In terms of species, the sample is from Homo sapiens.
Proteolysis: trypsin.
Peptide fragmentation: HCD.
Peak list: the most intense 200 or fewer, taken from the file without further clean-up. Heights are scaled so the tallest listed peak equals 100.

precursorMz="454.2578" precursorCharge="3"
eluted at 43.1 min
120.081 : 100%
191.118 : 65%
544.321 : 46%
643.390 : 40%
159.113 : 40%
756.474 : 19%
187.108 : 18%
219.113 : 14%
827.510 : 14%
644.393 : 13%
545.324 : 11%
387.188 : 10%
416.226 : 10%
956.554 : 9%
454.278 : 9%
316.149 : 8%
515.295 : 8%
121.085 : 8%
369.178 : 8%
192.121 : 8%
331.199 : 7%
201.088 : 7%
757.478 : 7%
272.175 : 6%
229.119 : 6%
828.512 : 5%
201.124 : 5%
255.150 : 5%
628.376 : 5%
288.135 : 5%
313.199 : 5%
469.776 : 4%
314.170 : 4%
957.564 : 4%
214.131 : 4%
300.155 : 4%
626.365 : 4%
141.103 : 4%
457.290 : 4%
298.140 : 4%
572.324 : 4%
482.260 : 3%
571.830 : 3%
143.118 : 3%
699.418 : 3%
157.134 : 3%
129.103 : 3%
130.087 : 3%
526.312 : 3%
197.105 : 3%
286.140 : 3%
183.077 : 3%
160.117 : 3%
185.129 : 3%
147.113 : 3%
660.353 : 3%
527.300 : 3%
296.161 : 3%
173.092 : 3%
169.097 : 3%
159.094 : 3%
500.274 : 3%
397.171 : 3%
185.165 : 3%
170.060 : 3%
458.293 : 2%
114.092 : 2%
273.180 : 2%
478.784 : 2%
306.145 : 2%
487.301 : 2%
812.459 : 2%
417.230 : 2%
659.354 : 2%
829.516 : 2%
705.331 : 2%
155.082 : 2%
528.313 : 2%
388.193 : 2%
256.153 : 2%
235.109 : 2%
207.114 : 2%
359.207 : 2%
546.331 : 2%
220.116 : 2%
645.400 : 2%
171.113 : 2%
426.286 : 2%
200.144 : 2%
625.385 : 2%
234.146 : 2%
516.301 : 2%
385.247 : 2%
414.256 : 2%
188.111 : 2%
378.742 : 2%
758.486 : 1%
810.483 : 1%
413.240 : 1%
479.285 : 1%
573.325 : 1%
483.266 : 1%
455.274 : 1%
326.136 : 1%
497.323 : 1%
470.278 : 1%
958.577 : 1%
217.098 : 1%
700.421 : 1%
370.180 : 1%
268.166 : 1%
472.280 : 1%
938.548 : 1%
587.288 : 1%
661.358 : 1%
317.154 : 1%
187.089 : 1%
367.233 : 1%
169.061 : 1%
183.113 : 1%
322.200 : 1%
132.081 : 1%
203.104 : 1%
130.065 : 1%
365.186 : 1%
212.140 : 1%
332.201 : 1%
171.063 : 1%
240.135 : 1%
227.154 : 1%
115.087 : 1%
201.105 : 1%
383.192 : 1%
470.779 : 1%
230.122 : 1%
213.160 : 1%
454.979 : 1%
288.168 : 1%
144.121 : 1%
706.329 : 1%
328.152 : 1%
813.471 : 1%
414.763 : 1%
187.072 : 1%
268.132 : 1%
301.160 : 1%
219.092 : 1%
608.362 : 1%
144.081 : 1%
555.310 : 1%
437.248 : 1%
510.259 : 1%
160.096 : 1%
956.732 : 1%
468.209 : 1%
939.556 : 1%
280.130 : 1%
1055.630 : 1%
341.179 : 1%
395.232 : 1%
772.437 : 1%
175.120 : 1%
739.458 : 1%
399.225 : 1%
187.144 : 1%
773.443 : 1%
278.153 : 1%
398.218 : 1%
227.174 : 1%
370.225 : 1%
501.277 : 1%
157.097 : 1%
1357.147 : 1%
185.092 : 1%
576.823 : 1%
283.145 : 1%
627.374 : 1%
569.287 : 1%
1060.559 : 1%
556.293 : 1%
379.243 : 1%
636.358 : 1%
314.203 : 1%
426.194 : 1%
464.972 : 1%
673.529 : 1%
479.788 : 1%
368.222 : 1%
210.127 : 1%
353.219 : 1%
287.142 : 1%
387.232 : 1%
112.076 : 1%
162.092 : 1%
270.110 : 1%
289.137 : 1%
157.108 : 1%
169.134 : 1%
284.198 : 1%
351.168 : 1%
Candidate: AFSVEALVGRPSK (99%)
Modifications: none; Elemental formula: C61H101N17O18; Cleavages seen: 11 of 12; Organism: Homo sapiens; Precursor neutral mass: 1359.752 Da; Order taken from the database: A1-F2
Peaks accounted for: imm. F 120.08 | imm. F isotope 121.09 | y1-H2O 129.10 | y1-NH3 130.09 | y1 147.11 | y3-H2O 2+ 157.10 | int AL-CO 157.13 | int SV-CO 159.11 | int SV-CO isotope 160.12 | int SV-H2O 169.10 | int EA-CO 173.09 | int EA-H2O 183.08 | int PS 185.09 | int AL 185.13 | int LV-CO 185.17 | int SV 187.11 | int SV isotope 188.11 | a2 191.12 | a2 isotope 192.12 | int EA 201.09 | b2-H2O 201.11 | int VE-CO 201.12 | int FS-CO 207.11 | int LV 213.16 | int GR 214.13 | int FS-H2O 217.10 | b2 219.11 | b2 isotope 220.12 | int VE 229.12 | int VE isotope 230.12 | y2 234.15 | int FS 235.11 | a3 278.15 | int ALV 284.20 | b3-H2O 288.14 | b3-H2O isotope 289.14 | int SVE-H2O 298.14 | int VEA 300.16 | int VEA isotope 301.16 | b3 306.15 | int VGR 313.20 | y3-NH3 314.17 | int VGR isotope 314.20 | int SVE 316.15 | int SVE isotope 317.15 | y6 2+ 322.20 | y3 331.20 | y3 isotope 332.20 | y7-NH3 2+ 370.23 | y7 2+ 378.74 | y7 2+ isotope 379.24 | int SVEA 387.19 | int SVEA isotope 388.19 | int GRPS 398.22 | int VEAL 413.24 | y8 2+ 414.26 | int LVGR 426.29 | y9-H2O 2+ 469.78 | y9-H2O 2+ isotope 470.28 | y9-H2O 2+ 2nd isotope 470.78 | y9 2+ 478.78 | y9 2+ isotope 479.29 | y9 2+ 2nd isotope 479.79 | y4 487.30 | y5-H2O 526.31 | y5-NH3 527.30 | y10 2+ 528.31 | y5 544.32 | y5 isotope 545.32 | y5 2nd isotope 546.33 | b11-H2O 2+ 555.31 | y11 2+ 571.83 | b6-H2O 587.29 | y6-H2O 625.39 | y6-NH3 626.37 | y12-H2O 2+ 636.36 | y6 643.39 | y6 isotope 644.39 | y6 2nd isotope 645.40 | y7 756.47 | y7 isotope 757.48 | y7 2nd isotope 758.49 | y8-NH3 810.48 | y8 827.51 | y8 isotope 828.51 | y8 2nd isotope 829.52 | y9-H2O 938.55 | y9-H2O isotope 939.56 | y9 956.55 | y9 isotope 957.56 | y10 1055.63